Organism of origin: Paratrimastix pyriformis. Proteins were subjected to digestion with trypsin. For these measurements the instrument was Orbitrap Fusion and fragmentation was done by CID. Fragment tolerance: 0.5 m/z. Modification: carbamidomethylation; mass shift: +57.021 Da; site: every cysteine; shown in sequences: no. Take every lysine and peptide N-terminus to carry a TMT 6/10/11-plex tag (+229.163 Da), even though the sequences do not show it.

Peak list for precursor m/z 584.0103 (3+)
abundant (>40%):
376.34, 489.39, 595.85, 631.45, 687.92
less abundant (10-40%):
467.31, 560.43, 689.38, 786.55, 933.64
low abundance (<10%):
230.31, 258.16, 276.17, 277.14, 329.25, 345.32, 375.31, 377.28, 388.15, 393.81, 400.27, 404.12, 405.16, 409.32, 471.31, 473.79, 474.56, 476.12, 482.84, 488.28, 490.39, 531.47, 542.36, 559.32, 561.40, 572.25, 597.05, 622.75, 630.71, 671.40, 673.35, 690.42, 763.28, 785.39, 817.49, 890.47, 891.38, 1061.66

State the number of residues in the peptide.
It contains 11 residues.

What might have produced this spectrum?
SNELLFQEALK (99%)

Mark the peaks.
376.34 y1 | 377.28 y1 isotope | 393.81 b5 2+ | 400.27 y5-H2O 2+ | 409.32 y5 2+ | 467.31 b6 2+ | 471.31 y2-H2O | 482.84 y6 2+ | 489.39 y2 | 490.39 y2 isotope | 531.47 b7 2+ | 560.43 y3 or b3 | 595.85 b8 2+ or y8 2+ | 631.45 b9 2+ | 673.35 b4 | 687.92 b10 2+ | 689.38 y4 | 690.42 y4 isotope | 786.55 b5 | 817.49 y5 | 933.64 b6 | 1061.66 b7

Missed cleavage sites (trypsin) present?
Zero.

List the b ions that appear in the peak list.
b4, b5, b6, b7, b9 and b10.